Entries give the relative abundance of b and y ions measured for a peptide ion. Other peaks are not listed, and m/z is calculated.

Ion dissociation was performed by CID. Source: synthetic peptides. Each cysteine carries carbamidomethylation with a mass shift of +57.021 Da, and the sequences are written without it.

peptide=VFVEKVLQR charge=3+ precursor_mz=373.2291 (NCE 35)
175.119	0.020 y1
247.144	0.140 b2
303.178	0.010 y2
322.216	0.010 y5²⁺
351.713	0.030 b6²⁺
386.737	0.040 y6²⁺
416.262	0.020 y3
436.272	1.000 y7²⁺
509.806	0.190 y8²⁺

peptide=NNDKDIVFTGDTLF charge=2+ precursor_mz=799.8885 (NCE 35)
279.170	0.043 y2
344.120	0.043 b3
380.218	0.043 y3
472.215	0.058 b4
495.245	0.029 y4
524.259	0.014 b9²⁺
552.266	0.159 y5
552.770	0.072 b10²⁺
587.242	0.159 b5
610.283	0.072 b11²⁺
628.332	0.029 y11²⁺
653.314	0.855 y6
660.807	0.565 b12²⁺
685.846	0.188 y12²⁺
700.326	0.855 b6
717.349	1.000 b13²⁺
742.867	0.130 y13²⁺
899.451	0.435 y8
946.463	0.913 b8
1012.535	0.058 y9
1047.510	0.565 b9
1104.532	0.087 b10
1127.562	0.029 y10
1219.559	0.145 b11
1255.657	0.029 y11
1320.607	0.159 b12
1370.684	0.043 y12
1433.691	0.014 b13

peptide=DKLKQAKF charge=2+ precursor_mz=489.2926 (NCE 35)
166.086	0.030 y1
244.129	0.080 b2
294.181	0.050 y2
311.190	0.020 y5²⁺
342.706	0.010 b6²⁺
357.213	0.110 b3
365.218	0.040 y3
367.732	0.010 y6²⁺
406.753	1.000 b7²⁺
431.779	0.710 y7²⁺
613.367	0.020 b5
621.372	0.170 y5
684.404	0.120 b6
734.456	0.270 y6
812.499	0.040 b7

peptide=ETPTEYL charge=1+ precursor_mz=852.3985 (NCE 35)
328.150	0.120 b3
424.208	0.010 y3
558.241	0.200 b5
622.308	1.000 y5
721.304	0.430 b6

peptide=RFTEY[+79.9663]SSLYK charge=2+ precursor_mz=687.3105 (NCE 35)
304.177	0.540 b2
310.176	0.500 y2
405.224	0.080 b3
423.260	0.140 y3
485.202	0.030 y7²⁺
510.292	0.110 y4
532.726	0.020 b8²⁺
534.267	0.240 b4
535.726	0.030 y8²⁺
597.324	0.060 y5
609.260	0.030 y9²⁺
614.258	0.130 b9²⁺
777.297	0.070 b5
840.354	0.270 y6
864.329	0.060 b6
951.361	0.280 b7
969.396	0.080 y7
1064.445	0.750 b8
1070.444	0.540 y8
1217.513	0.090 y9
1227.508	1.000 b9

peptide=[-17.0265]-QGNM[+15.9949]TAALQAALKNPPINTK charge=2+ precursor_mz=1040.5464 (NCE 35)
362.203	0.060 y3
430.139	0.080 b4
475.287	0.020 y4
531.187	0.050 b5
572.340	0.110 y5
583.848	0.330 y11²⁺
602.224	0.110 b6
669.393	1.000 y6
673.261	0.300 b7
704.420	0.040 y13²⁺
739.938	0.030 y14²⁺
775.457	0.040 y15²⁺
783.436	0.390 y7
786.345	0.160 b8
825.981	0.040 y16²⁺
899.498	0.020 y17²⁺
911.531	0.250 y8
914.404	0.030 b9
956.520	0.020 y18²⁺
967.494	0.060 b19²⁺
985.441	0.360 b10
1024.615	0.170 y9
1056.478	0.140 b11
1095.652	0.210 y10
1166.689	0.260 y11
1169.562	0.060 b12
1294.748	0.160 y12
1297.657	0.010 b13
1407.832	0.130 y13
1411.700	0.450 b14
1478.869	0.090 y14
1508.753	0.020 b15
1549.906	0.030 y15
1718.889	0.030 b17
1832.932	0.010 b18

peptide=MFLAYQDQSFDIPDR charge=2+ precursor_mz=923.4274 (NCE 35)
279.116	0.030 b2
387.199	0.940 y3
392.200	0.090 b3
463.237	0.060 b4
500.283	0.210 y4
615.310	0.160 y5
626.301	0.080 b5
692.312	0.020 y11²⁺
754.359	0.070 b6
762.378	0.130 y6
784.373	0.120 y13²⁺
849.410	0.210 y7
857.907	0.020 y14²⁺
869.386	0.080 b7
977.469	0.100 y8
997.445	0.090 b8
1084.477	0.060 b9
1092.496	0.280 y9
1220.554	0.270 y10
1231.545	0.080 b10
1346.572	0.260 b11
1383.618	0.290 y11
1454.655	0.170 y12
1459.656	1.000 b12
1567.739	0.020 y13
1671.736	0.020 b14

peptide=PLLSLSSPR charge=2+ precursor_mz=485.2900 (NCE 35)
175.119	0.020 y1
211.144	0.370 b2
272.172	0.050 y2
280.164	0.030 y5²⁺
324.228	0.190 b3
359.204	0.140 y3
380.222	0.020 y7²⁺
411.260	0.110 b4
436.764	0.020 y8²⁺
446.236	0.440 y4
524.344	0.090 b5
559.320	0.250 y5
611.376	0.080 b6
646.352	0.660 y6
698.408	0.030 b7
759.436	1.000 y7
872.520	0.090 y8

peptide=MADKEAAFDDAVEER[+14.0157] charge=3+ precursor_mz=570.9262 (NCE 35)
189.135	0.050 y1
203.085	0.030 b2
273.648	0.060 y4²⁺
288.128	0.010 b5²⁺
309.166	0.030 y5²⁺
318.177	0.190 y2
359.165	0.040 b7²⁺
366.680	0.080 y6²⁺
424.193	0.050 y7²⁺
432.700	0.120 b8²⁺
446.207	0.030 b4
447.220	1.000 y3
490.213	0.300 b9²⁺
497.727	0.190 y8²⁺
533.246	0.090 y9²⁺
546.288	0.830 y4
547.727	0.860 b10²⁺
575.249	0.020 b5
583.245	0.400 b11²⁺
617.325	0.210 y5
632.779	0.470 b12²⁺
646.286	0.080 b6
697.301	0.170 b13²⁺
717.324	0.250 b7
732.352	0.220 y6
754.847	0.270 y13²⁺
761.822	0.050 b14²⁺
790.365	0.260 y14²⁺
847.379	0.170 y7
864.392	0.130 b8
979.419	0.070 b9
994.448	0.030 y8
1094.446	0.030 b10
1165.483	0.080 b11

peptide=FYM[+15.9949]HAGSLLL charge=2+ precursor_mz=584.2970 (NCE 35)
245.186	0.130 y2
311.139	0.050 b2
355.713	0.020 y7²⁺
358.270	0.030 y3
405.666	0.010 b7²⁺
445.302	0.090 y4
458.174	0.020 b3
462.208	0.270 b8²⁺
502.324	0.030 y5
510.763	0.040 y9²⁺
518.750	1.000 b9²⁺
573.361	0.010 y6
595.233	0.020 b4
666.270	0.040 b5
710.420	0.030 y7
723.292	0.040 b6
810.324	0.090 b7
857.455	0.080 y8
923.408	0.380 b8
1020.518	0.010 y9
1036.492	0.150 b9

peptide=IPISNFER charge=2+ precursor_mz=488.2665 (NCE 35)
175.119	0.010 y1
211.144	0.070 b2
324.228	0.020 b3
383.198	0.030 y6²⁺
411.260	0.010 b4
431.725	1.000 y7²⁺
451.230	0.020 y3
565.273	0.040 y4
652.305	0.190 y5
765.389	0.200 y6
801.414	0.020 b7
862.442	0.110 y7

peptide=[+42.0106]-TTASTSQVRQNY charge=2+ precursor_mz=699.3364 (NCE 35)
245.113	0.010 b2
296.124	0.090 y2
316.150	0.200 b3
403.182	0.120 b4
404.209	0.030 y6²⁺
424.183	0.170 y3
487.749	0.030 b9²⁺
498.249	0.050 y8²⁺
504.230	0.060 b5
541.765	0.050 y9²⁺
551.778	0.090 b10²⁺
577.283	0.180 y10²⁺
580.284	1.000 y4
591.262	0.310 b6
608.799	0.650 b11²⁺
627.807	0.350 y11²⁺
679.352	0.470 y5
719.321	0.090 b7
807.411	0.330 y6
818.389	0.880 b8
894.443	0.330 y7
974.490	0.410 b9
995.490	0.200 y8
1082.522	0.160 y9
1102.549	0.170 b10
1153.560	0.030 y10
1216.592	0.030 b11